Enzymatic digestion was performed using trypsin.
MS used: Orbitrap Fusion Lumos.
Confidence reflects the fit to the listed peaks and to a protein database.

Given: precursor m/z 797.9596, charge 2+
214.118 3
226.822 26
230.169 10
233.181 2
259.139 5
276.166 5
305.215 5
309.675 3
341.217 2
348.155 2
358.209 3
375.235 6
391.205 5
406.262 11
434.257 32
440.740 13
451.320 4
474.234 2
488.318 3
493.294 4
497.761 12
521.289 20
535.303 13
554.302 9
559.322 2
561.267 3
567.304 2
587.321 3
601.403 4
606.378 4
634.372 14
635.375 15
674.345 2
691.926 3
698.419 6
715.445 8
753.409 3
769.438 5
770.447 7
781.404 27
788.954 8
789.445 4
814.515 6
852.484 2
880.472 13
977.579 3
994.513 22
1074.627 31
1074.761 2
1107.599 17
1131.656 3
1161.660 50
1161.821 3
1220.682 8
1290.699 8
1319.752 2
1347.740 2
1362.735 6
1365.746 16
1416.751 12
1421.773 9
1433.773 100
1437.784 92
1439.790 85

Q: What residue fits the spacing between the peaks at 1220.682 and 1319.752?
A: The residue matching the gap of 99.070 is valine (V), residue mass 99.068.

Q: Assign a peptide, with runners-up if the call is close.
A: [+304.2071]-ESPYVNLIVTR
P(correct): 0.99
Not ruled out: none in contention

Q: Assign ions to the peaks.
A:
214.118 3 n/a
226.822 26 n/a
230.169 10 n/a
233.181 2 n/a
259.139 5 y2-NH3
276.166 5 y2
305.215 5 cleaved tag
309.675 3 n/a
341.217 2 NLI internal
348.155 2 SPY internal
358.209 3 y3-NH3
375.235 6 y3
391.205 5 n/a
406.262 11 a1
434.257 32 b1
440.740 13 n/a
451.320 4 n/a
474.234 2 PYVN internal
488.318 3 y4
493.294 4 a2
497.761 12 n/a
521.289 20 b2
535.303 13 n/a
554.302 9 n/a
559.322 2 n/a
561.267 3 n/a
567.304 2 n/a
587.321 3 PYVNL internal
601.403 4 y5
606.378 4 n/a
634.372 14 n/a
635.375 15 n/a
674.345 2 n/a
691.926 3 n/a
698.419 6 y6-NH3
715.445 8 y6
753.409 3 a4
769.438 5 n/a
770.447 7 n/a
781.404 27 b4
788.954 8 parent-H2O++
789.445 4 parent-NH3++
814.515 6 y7
852.484 2 n/a
880.472 13 b5
977.579 3 y8
994.513 22 b6
1074.627 31 y9
1074.761 2 n/a
1107.599 17 b7
1131.656 3 n/a
1161.660 50 y10
1161.821 3 n/a
1220.682 8 b8
1290.699 8 n/a
1319.752 2 b9
1347.740 2 n/a
1362.735 6 n/a
1365.746 16 n/a
1416.751 12 n/a
1421.773 9 n/a
1433.773 100 n/a
1437.784 92 n/a
1439.790 85 n/a